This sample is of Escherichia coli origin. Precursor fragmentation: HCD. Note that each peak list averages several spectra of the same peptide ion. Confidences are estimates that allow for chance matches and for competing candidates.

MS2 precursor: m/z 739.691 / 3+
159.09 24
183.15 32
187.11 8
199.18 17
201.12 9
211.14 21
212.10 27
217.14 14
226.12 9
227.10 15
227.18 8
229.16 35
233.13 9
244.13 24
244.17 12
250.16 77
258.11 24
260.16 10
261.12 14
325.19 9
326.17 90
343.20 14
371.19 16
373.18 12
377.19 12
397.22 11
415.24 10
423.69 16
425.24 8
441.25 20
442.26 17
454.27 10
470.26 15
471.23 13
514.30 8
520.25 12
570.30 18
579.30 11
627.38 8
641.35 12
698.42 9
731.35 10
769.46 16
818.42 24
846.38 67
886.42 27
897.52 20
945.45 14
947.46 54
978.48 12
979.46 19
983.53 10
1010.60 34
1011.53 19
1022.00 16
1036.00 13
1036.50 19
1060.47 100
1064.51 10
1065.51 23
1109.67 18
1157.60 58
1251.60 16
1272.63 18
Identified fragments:
159.09,immonium W
260.16,y2
326.17,internal DPI
373.18,b3
423.69,b7++
425.24,internal VDPI
520.25,b4
570.30,y9-H2O++
579.30,y9++
731.35,b6
818.42,y6
846.38,b7
886.42,b15++
945.45,b8
947.46,y7
979.46,b16++
1036.00,b17++
1036.50,b17++ 13C
1060.47,b9
1157.60,y9
1272.63,y10
Best match: SERFPNDVDPIETRDWLQ
Confidence: 0.99
Elemental formula: C97H145N27O33
Calculated monoisotopic mass: 2216.0498 Da
Share of listed intensity explained: 46%
Bond coverage: 11 of 17
From protein: Pyruvate dehydrogenase E1 component (aceE, P0AFG8)
Species: Escherichia coli
Stretches of unproven order: S1-R3, P5-N6, P10-I11, T13-D15